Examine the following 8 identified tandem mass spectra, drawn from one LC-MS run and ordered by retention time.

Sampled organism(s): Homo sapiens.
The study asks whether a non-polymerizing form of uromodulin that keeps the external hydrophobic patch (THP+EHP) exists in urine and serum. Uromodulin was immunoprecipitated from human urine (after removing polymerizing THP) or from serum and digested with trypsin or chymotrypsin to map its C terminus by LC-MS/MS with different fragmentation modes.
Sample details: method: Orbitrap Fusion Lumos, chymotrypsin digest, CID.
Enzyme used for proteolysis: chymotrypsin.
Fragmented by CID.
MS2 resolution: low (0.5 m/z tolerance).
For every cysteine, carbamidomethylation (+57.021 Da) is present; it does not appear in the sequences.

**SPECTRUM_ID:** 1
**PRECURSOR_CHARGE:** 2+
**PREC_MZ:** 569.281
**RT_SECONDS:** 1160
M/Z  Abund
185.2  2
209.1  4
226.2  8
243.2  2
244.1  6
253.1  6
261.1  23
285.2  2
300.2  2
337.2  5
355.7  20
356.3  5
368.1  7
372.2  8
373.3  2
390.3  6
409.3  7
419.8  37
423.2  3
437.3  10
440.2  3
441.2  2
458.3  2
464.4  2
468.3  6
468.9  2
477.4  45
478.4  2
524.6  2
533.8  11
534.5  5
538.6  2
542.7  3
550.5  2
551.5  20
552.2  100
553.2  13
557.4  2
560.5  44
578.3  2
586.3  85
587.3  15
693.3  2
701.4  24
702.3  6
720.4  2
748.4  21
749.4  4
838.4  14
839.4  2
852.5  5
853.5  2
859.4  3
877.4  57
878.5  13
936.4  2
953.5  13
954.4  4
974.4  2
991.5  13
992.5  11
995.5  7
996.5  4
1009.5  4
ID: ALDHDPVENK, high
Elemental formula: C48H76N14O18
Peak assignments:
mz,ion
185.2,b2
243.2,y2-H2O
244.1,y2-NH3
261.1,y2
300.2,b3
372.2,y3-H2O
390.3,y3
409.3,a4
419.8,y7²⁺
437.3,b4
477.4,y8²⁺
533.8,y9²⁺
552.2,b5
553.2,b5 isotope
560.5,p-H2O²⁺
586.3,y5
587.3,y5 isotope
701.4,y6
702.3,y6 isotope
720.4,a7
748.4,b7
749.4,b7 isotope
838.4,y7
839.4,y7 isotope
859.4,b8-H2O
877.4,b8
878.5,b8 isotope
936.4,y8-NH3
953.5,y8
954.4,y8 isotope
974.4,b9-NH3
991.5,b9

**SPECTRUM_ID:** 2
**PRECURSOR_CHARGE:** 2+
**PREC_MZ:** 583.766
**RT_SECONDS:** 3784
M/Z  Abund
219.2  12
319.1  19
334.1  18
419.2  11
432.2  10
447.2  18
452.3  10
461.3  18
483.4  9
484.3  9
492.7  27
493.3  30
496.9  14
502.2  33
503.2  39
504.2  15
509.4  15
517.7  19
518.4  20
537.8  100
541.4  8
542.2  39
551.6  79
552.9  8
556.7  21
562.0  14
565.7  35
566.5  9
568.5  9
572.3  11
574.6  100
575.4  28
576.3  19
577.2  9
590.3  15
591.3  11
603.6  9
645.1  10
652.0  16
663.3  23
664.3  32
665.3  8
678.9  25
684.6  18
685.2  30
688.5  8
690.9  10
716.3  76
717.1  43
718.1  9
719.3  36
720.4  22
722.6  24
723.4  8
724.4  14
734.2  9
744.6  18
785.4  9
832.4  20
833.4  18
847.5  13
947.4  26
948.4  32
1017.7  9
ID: M[Oxidation]ADLESALHY isolated at M+1, high
Elemental formula: C50H76N12O18S
Peak assignments:
mz,ion
219.2,b2
319.1,y2
334.1,b3
419.2,a4
432.2,y3
447.2,b4
503.2,y4
504.2,y4 isotope
572.3,y5-H2O
574.6,p-H2O²⁺
590.3,y5
663.3,b6
716.3,b7-H2O
719.3,y6
720.4,y6 isotope
734.2,b7
832.4,y7
847.5,b8
947.4,y8

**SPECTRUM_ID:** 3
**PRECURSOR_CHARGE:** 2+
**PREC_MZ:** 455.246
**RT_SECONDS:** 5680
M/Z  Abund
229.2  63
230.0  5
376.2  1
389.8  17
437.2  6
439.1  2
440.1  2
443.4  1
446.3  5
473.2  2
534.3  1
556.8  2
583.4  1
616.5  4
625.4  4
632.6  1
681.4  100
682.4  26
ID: HADLPFPL, high
Elemental formula: C44H64N10O11
Peak assignments:
mz,ion
229.2,y2
376.2,y3
389.8,b7²⁺
437.2,b4
446.3,p-H2O²⁺
473.2,y4
534.3,b5
681.4,b6
682.4,b6 isotope

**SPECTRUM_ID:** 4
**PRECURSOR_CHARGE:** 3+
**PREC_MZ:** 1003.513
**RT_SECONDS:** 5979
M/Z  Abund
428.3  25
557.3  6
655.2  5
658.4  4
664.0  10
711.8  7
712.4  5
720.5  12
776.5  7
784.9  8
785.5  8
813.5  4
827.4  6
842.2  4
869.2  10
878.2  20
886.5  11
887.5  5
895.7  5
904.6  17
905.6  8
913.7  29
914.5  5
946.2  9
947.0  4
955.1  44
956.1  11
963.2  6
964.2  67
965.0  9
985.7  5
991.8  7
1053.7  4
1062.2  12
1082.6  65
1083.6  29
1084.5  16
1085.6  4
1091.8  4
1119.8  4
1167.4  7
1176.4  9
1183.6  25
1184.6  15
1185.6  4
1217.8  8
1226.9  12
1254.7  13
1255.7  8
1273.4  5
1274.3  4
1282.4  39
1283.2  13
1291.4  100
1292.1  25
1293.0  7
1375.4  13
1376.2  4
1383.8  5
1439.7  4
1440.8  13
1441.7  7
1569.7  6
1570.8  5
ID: NQELRADGTVNQIEGEATPVN[Deamidated]LTEPAKL, high
Elemental formula: C127H210N36O48
Peak assignments:
mz,ion
428.3,y4
557.3,y5
658.4,y6
664.0,b12²⁺
712.4,b6
720.5,b13²⁺
784.9,b14²⁺
813.5,b15²⁺
827.4,b7
869.2,b16-H2O²⁺
878.2,b16²⁺
886.5,y8
887.5,y8 isotope
904.6,b17-H2O²⁺
913.7,b17²⁺
955.1,b18-H2O²⁺
963.2,y18²⁺
964.2,b18²⁺
1062.2,b20²⁺
1082.6,y10
1083.6,y10 isotope
1091.8,y21²⁺
1119.8,b21²⁺
1176.4,b22²⁺
1183.6,y11
1226.9,b23²⁺
1254.7,y12
1255.7,y12 isotope
1282.4,b24-H2O²⁺
1291.4,b24²⁺
1375.4,b26²⁺ or y26-NH3²⁺
1439.7,b13
1440.8,y14
1441.7,y14 isotope
1569.7,y15
1570.8,y15 isotope

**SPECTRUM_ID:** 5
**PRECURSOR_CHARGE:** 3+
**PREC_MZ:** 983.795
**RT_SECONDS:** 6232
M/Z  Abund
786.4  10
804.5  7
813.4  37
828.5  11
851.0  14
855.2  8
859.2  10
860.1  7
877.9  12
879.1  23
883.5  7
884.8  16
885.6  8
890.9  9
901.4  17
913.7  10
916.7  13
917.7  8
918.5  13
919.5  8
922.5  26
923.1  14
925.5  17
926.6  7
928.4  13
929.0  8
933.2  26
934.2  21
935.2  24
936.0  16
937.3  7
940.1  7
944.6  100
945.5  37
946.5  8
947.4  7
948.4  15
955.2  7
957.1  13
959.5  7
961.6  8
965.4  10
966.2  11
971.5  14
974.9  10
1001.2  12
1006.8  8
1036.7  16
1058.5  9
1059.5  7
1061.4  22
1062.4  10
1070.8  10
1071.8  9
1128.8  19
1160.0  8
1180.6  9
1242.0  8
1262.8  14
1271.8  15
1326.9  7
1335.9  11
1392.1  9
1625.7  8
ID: KCQPVDCGIPESIENGKVEDPESTLF isolated at M+1, fairly high
Elemental formula: C125H198N32O46S2
Peak assignments:
mz,ion
928.4,b8-NH3
957.1,b17²⁺
1006.8,b18²⁺
1036.7,y9
1058.5,b9
1059.5,b9 isotope
1128.8,b20²⁺
1335.9,b24²⁺ or y12
1392.1,b25²⁺

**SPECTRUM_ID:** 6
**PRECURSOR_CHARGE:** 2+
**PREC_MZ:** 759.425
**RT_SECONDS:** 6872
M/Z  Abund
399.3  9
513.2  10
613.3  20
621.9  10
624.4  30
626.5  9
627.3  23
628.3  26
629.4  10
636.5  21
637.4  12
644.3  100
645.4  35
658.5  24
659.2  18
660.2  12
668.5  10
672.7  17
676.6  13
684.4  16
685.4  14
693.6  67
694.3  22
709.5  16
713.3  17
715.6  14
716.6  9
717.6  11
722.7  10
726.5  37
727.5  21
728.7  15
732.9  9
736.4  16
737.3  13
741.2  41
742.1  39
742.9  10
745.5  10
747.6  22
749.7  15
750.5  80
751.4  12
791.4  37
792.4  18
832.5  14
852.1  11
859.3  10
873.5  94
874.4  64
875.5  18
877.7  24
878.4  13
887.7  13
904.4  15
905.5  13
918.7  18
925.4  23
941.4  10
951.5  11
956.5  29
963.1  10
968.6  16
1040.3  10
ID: KSINGILFPGGSVDL isolated at M+1, fairly high
Elemental formula: C69H113N17O21
Peak assignments:
mz,ion
613.3,b6
644.3,y7
645.4,y7 isotope
693.6,b14²⁺
726.5,b7
727.5,b7 isotope
791.4,y8
792.4,y8 isotope
873.5,b8
874.4,b8 isotope

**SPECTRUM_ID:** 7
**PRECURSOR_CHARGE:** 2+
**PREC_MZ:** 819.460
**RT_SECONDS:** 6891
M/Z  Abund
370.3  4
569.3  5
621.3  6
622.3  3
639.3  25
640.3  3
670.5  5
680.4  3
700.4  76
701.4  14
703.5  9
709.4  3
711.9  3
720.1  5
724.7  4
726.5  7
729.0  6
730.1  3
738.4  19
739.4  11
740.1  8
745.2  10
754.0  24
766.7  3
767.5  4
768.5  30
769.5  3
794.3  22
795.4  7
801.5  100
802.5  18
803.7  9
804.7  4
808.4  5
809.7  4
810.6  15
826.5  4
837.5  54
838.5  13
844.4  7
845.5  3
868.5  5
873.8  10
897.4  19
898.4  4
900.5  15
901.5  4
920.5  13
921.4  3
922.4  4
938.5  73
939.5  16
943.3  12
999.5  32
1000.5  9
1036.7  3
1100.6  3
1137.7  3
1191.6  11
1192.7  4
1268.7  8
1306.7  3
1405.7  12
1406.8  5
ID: LGAQPATVVTPGVN[Deamidated]VTL, fairly high
Elemental formula: C73H124N18O24
Peak assignments:
mz,ion
370.3,b4
621.3,b7-H2O
639.3,b7
640.3,b7 isotope
700.4,y7
701.4,y7 isotope
738.4,b8
739.4,b8 isotope
801.5,y8
802.5,y8 isotope
810.6,p-H2O²⁺
837.5,b9
838.5,b9 isotope
900.5,y9
901.5,y9 isotope
920.5,b10-H2O
938.5,b10
939.5,b10 isotope
999.5,y10
1000.5,y10 isotope
1100.6,y11
1191.6,b13
1192.7,b13 isotope
1268.7,y13
1306.7,b14
1405.7,b15
1406.8,b15 isotope

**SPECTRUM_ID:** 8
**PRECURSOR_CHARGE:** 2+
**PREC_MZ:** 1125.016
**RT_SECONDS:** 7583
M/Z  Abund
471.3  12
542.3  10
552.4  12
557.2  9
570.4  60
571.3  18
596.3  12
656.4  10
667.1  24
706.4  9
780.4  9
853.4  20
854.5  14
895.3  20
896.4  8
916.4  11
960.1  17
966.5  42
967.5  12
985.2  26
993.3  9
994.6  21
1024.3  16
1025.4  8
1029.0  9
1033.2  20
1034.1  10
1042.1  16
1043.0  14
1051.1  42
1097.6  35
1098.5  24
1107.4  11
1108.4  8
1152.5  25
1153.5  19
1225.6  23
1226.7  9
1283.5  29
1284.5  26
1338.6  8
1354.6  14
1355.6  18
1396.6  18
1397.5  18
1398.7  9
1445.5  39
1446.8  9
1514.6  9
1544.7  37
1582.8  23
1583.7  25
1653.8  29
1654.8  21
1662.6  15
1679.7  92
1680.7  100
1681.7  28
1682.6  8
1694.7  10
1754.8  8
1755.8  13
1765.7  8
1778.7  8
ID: VIEEVPGELMQEDLATDDVM[Oxidation], high
Elemental formula: C94H153N21O38S2
Peak assignments:
mz,ion
471.3,b4
542.3,a5
552.4,b5-H2O
570.4,b5
571.3,b5 isotope
596.3,y5
667.1,y6
706.4,b7-H2O
780.4,y7
853.4,b8
854.5,b8 isotope
895.3,y8
896.4,y8 isotope
966.5,b9
967.5,b9 isotope
1024.3,y9
1025.4,y9 isotope
1097.6,b10
1098.5,b10 isotope
1152.5,y10
1153.5,y10 isotope
1225.6,b11
1226.7,b11 isotope
1283.5,y11
1284.5,y11 isotope
1354.6,b12
1396.6,y12
1397.5,y12 isotope
1582.8,b14
1583.7,b14 isotope
1653.8,b15
1654.8,b15 isotope
1679.7,y15
1680.7,y15 isotope
1754.8,b16
1778.7,y16